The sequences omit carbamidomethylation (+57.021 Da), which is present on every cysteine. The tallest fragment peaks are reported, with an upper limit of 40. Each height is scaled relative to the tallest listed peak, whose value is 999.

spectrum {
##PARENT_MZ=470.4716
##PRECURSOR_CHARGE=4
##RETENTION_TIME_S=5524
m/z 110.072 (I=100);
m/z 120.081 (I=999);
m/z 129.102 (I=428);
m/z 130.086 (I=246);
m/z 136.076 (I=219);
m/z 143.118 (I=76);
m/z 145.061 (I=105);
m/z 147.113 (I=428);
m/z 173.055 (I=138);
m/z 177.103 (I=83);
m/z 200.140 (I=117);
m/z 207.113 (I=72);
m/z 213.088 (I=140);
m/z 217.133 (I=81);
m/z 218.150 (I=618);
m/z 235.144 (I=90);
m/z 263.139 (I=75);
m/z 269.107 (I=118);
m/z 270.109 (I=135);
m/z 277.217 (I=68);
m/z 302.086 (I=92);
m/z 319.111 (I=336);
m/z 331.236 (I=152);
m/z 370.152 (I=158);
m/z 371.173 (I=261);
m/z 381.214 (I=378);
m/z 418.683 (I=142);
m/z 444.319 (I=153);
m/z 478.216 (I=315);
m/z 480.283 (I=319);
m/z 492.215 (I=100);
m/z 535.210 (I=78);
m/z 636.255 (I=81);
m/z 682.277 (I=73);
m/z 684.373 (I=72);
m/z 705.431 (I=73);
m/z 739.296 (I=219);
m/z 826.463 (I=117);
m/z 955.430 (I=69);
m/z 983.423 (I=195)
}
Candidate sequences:
1) MHEHFGPFPDGFVYAK (0.99)
Modified residues: none
Bonds covered: 11 of 15
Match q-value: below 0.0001
Observed mass: 1877.857 Da
Assigned peaks:
110.072 → immonium H
120.081 → immonium F
129.102 → y1-H2O
130.086 → y1-NH3
136.076 → immonium Y
145.061 → internal DG-CO
147.113 → y1
173.055 → internal DG
200.140 → y2-H2O
213.088 → internal PD
218.150 → y2
235.144 → internal VY-CO
263.139 → internal VY
269.107 → b2
270.109 → internal PDG
370.152 → b6 2+
381.214 → y3
418.683 → b7 2+
480.283 → y4
492.215 → b8 2+
535.210 → b4
682.277 → b5
684.373 → y6
739.296 → b6
955.430 → a8
983.423 → b8

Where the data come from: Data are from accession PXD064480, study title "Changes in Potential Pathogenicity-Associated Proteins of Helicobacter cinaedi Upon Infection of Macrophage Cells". This one is from Helicobacter cinaedi CCUG 18818 = ATCC BAA-847. Sample conditions: strain: ATCC BAA-847. The proteins had been digested by trypsin. The peptides were measured on Q Exactive HF.